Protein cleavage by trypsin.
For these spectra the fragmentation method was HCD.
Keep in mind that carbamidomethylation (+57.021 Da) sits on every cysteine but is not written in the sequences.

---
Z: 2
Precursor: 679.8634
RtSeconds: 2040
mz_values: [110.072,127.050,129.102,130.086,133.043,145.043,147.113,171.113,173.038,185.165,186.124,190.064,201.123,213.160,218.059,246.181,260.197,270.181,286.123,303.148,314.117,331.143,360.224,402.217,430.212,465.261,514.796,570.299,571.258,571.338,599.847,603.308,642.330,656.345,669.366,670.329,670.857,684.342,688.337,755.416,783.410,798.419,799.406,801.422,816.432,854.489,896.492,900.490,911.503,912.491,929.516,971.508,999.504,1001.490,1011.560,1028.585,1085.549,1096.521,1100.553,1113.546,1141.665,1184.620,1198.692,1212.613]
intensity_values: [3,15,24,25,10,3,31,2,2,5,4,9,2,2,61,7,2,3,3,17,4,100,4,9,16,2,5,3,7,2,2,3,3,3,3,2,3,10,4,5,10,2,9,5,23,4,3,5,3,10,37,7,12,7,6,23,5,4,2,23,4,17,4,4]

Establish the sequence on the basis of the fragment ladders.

Precursor record: m/z 679.8634 | charge 2+ | neutral mass 1357.712 Da.

Take water plus a proton (19.018) as the start and read the y series from the C-terminus:
y1 147.113: +128.095 = K
y2 246.181: +99.068 = V
y3 360.224: +114.043 = N
y? 603.308: +243.084 = possibly D + Q, or E + N, or G + W (order not shown)
y? 816.432: +213.124 = possibly G + R, or N + V (order not shown)
y? 929.516: +113.084 = L/I
y? 1028.585: +99.069 = V
y? 1141.665: +113.080 = L/I
y? 1198.692: +57.027 = G
Between the last y ion and the whole peptide (MH+): 160.03 = C(+57.02)

The b-ion series, read from the N-terminus, with a start of 1.007 (one proton):
b2 218.059: +217.052 = possibly C(+57.02) + G (order not shown)
b3 331.143: +113.084 = L/I
b4 430.212: +99.069 = V
b? 999.504: +569.292 = a gap of unknown composition
b? 1113.546: +114.042 = N
b? 1212.613: +99.067 = V
Mass difference, last b ion to MH+ minus H2O: 128.10 = K

Combined: CGLVL<gap 213.124><gap 243.084>NVK. These steps give only the mass of each gap. Read L as L or I.

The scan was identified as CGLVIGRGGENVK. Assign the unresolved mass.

213.124: GR, 213.123 by calculation
243.084: GGE, 243.086 by calculation
Whole peptide: calculated 1357.714 Da, measured 1357.712.

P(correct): 99%
Annotation:
- 331.143: b3
- 218.059: b2
- 929.516: y9
- 147.113: y1
- 130.086: y1-NH3
- 129.102: y1-H2O
- 1028.585: y10
- 816.432: y8
- 1113.546: b11
- 303.148: a3
- 1184.620: a12
- 430.212: b4
- 999.504: b10
- 133.043: a1
- 912.491: y9-NH3
- 190.064: a2
- 402.217: a4
- 799.406: y8-NH3
- 246.181: y2
- 971.508: a10
- 1011.560: y10-NH3
- 185.165: internal LV-CO
- 1085.549: a11
- 514.796: y10^2+
- 1141.665: y11
- 1198.692: y12
- 1212.613: b12
- 360.224: y3
- 1096.521: b11-NH3
- 603.308: y6
- 270.181: internal GLV
- 911.503: y9-H2O
- 670.857: p-H2O^2+
- 599.847: y12^2+
- 465.261: y9^2+
- 171.113: internal GL
- 798.419: y8-H2O
- 213.160: internal LV
- 571.338: y11^2+